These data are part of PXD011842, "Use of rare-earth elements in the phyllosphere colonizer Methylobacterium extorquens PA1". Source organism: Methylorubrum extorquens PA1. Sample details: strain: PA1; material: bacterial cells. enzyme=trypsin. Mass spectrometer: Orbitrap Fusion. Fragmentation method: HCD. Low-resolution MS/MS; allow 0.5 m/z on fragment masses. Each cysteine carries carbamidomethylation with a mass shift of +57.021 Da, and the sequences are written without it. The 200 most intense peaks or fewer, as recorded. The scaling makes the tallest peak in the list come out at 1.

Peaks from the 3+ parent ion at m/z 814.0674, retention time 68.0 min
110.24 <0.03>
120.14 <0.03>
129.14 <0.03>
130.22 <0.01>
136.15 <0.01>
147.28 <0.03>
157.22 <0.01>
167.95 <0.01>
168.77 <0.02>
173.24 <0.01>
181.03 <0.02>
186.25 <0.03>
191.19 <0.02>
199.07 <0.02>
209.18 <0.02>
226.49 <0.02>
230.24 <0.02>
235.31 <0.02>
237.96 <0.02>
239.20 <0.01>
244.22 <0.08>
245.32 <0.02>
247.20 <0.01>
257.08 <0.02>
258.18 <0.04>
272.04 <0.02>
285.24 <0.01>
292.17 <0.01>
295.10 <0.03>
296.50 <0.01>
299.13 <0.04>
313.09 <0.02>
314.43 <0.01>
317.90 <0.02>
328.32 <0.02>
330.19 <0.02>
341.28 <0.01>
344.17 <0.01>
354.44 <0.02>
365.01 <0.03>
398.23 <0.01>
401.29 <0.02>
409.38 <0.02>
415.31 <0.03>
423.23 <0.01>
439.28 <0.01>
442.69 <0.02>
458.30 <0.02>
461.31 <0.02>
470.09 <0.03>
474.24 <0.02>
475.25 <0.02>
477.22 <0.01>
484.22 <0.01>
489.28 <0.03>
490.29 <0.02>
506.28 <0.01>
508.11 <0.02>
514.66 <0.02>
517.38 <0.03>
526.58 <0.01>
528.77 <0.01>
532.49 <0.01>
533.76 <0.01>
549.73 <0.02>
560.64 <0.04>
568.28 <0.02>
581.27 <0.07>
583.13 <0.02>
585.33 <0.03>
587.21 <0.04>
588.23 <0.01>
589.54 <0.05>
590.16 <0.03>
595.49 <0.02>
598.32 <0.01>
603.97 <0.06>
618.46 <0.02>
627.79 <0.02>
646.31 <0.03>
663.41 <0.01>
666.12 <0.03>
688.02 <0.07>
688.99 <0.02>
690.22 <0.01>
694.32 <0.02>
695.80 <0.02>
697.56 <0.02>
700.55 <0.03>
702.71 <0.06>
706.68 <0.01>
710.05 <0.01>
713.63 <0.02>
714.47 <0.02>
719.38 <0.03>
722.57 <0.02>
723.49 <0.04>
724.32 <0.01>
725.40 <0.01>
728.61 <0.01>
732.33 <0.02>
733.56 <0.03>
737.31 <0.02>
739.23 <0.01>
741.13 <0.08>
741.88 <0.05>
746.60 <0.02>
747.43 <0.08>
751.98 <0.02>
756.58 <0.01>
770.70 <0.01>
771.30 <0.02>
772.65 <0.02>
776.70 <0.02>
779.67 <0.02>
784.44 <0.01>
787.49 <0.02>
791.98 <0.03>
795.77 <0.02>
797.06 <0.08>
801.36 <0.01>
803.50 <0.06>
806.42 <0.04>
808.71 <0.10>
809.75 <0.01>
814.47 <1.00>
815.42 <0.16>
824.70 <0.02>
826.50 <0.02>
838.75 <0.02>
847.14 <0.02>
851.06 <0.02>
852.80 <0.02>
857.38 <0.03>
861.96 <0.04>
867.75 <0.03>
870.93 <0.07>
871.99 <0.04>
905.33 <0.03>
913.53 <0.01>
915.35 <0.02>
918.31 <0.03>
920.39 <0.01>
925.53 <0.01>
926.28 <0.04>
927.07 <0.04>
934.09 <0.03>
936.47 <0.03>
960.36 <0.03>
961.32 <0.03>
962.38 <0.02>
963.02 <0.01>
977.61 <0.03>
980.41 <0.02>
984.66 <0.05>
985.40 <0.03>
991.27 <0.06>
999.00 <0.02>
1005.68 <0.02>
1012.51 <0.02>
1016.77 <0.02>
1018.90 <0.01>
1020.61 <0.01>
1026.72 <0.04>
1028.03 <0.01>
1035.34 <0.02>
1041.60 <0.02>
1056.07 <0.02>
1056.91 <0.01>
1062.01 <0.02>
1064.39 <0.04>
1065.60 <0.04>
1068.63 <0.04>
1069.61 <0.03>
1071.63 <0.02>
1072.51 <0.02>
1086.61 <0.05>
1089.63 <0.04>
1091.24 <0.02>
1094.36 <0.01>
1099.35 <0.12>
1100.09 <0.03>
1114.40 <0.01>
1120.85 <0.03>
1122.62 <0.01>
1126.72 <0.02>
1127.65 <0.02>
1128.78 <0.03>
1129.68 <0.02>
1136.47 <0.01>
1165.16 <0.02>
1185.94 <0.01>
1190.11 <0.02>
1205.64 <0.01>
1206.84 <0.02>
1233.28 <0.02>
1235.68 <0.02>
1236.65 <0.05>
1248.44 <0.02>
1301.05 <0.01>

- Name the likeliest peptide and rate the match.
  #1 EAGLDREILAHFQMEPETEPK: high

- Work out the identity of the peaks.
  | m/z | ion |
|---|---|
| 1099.35 | b19++ |
| 244.22 | y2+ |
| 741.13 | b13++ |
| 747.43 | y19+++ |
| 870.93 | b15++ |
| 581.27 | b15+++ |
| 258.18 | b3+ |
| 806.42 | b14++ |
| 1068.63 | b10+ |
| 960.36 | y8+ |
| 1069.61 | b10+ 13C |
| 120.14 | immonium F |
| 1235.68 | y10+ |
| 618.46 | y10++ |
| 474.24 | y4+ |
| 1205.64 | b11+ |

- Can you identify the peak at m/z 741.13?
  The peak at m/z 741.13 is b13++: the first 13 residues (EAGLDREILAHFQ), charge 2+.

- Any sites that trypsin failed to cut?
  Yes, 1: after R6.